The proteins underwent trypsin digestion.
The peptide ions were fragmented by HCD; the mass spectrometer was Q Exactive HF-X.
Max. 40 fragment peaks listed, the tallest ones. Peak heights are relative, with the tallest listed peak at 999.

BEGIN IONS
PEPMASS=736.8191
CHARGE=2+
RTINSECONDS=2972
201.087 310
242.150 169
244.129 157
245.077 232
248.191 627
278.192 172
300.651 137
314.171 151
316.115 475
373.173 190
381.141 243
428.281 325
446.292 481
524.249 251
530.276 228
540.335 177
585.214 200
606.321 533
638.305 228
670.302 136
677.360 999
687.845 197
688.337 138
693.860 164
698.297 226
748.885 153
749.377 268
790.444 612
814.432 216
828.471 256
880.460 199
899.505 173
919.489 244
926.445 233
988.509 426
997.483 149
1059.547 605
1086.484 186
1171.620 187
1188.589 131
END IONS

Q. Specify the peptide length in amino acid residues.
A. 13 amino acid residues.

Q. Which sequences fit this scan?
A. {"ADEAS[Phospho]ELAC[Carbamidomethyl]PTPK[Label:2H(4)]": "very high, 99%"}

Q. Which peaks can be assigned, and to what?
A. 248.191: y2 +PK[Label:2H(4)] | 446.292: y4 +PT | 606.321: y5 +C[Carbamidomethyl] | 677.360: y6 +A | 790.444: y7 +L | 919.489: y8 +E | 1086.484: y9 +S[Phospho] | 316.115: b3 +ADE | 428.281: y4-H2O | 988.509: y9-H3PO4 | 1059.547: y10-H3PO4 | 530.276: y10-H3PO4(2+) | 1188.589: y11-H3PO4 | 585.214: b6-H3PO4 | 698.297: b7-H3PO4 | 201.087: EA internal | 245.077: DE internal | 314.171: ELA internal

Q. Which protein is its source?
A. Fatty acid synthase (FASN, P49327), residues 2194 to 2206.

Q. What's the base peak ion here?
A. For m/z 677.360, the assignment is y6: the last 6 residues (ACPTPK), charge 1+.